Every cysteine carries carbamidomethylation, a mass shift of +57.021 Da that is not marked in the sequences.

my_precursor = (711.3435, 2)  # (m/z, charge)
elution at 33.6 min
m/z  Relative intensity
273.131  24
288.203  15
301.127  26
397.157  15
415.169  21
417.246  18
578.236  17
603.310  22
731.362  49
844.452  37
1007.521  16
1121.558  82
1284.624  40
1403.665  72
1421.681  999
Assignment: HYNYIQADEIR
P(correct): 99%
Modifications: none
Formula: C63H92N18O20
Calculated monoisotopic mass: 1420.6735 Da
Share of listed intensity explained: 95%
Backbone bonds with an ion: 8 of 10
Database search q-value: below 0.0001
Protein match: Putative porin (SAMN05444388_11364, A0A1M5UA42)
Protein's organism: Flavobacterium johnsoniae
Stretches of unproven order: A7-D8, I10-R11
Ions assigned:
a2: 273.131
y2: 288.203
b2: 301.127
b3-H2O: 397.157
b3: 415.169
y3: 417.246
b4: 578.236
y5: 603.310
y6: 731.362
y7: 844.452
y8: 1007.521
y9: 1121.558
y10: 1284.624
parent: 1421.681

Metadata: The biological material was derived from Flavobacterium johnsoniae. Recorded for this sample: medium: CYE medium. Digested with trypsin. Measured on timsTOF Pro.